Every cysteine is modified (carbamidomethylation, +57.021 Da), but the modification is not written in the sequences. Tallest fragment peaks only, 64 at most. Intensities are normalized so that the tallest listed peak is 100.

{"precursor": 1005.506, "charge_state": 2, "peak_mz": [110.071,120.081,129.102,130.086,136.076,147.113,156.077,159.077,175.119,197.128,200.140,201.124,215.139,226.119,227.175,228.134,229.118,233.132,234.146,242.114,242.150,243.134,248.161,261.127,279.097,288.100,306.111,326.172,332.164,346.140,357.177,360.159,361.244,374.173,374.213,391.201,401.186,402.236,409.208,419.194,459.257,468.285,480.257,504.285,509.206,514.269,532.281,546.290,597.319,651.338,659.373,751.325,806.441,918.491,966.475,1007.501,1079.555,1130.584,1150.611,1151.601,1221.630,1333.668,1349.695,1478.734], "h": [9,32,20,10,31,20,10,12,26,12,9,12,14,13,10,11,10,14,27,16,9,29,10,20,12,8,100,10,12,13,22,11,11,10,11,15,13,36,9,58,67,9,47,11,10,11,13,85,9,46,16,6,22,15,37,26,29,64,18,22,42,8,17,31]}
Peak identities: 147.113 y1 | 234.146 y2 | 402.236 y4 | 459.257 y5 | 546.290 y6 | 659.373 y7 | 806.441 y8 | 966.475 y9 | 1079.555 y10 | 1221.630 y12 | 1349.695 y13 | 1478.734 y14 | 159.077 b2 | 306.111 b3 | 419.194 b4 | 532.281 b5 | 129.102 y1-H2O | 130.086 y1-NH3 | 242.114 b3-CH4SO | 288.100 b3-H2O | 401.186 b4-H2O | 468.285 b5-CH4SO | 514.269 b5-H2O | 391.201 a4 | 504.285 a5 | 201.124 LS internal | 215.139 LE-CO internal | 226.119 GPA internal | 227.175 LL internal | 233.132 M[Oxidation]L-CO internal | 243.134 LE internal | 261.127 M[Oxidation]L internal | 332.164 AM[Oxidation]L internal | 374.213 M[Oxidation]LL internal | 120.081 imm(F)
Matches:
1. SAM[Oxidation]LLEQAALCFLSGPASK (confidence 0.99)
PTMs: oxidation on M3; Formula: C87H144N22O28S2; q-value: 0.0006; Neutral mass: 2008.997 Da

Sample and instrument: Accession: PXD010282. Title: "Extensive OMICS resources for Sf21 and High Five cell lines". Species in the dataset: Spodoptera frugiperda and Trichoplusia ni. The proteins had been digested by trypsin. These are deconvoluted peaks, so an ion of higher charge, the precursor included, can appear at its 1+ m/z.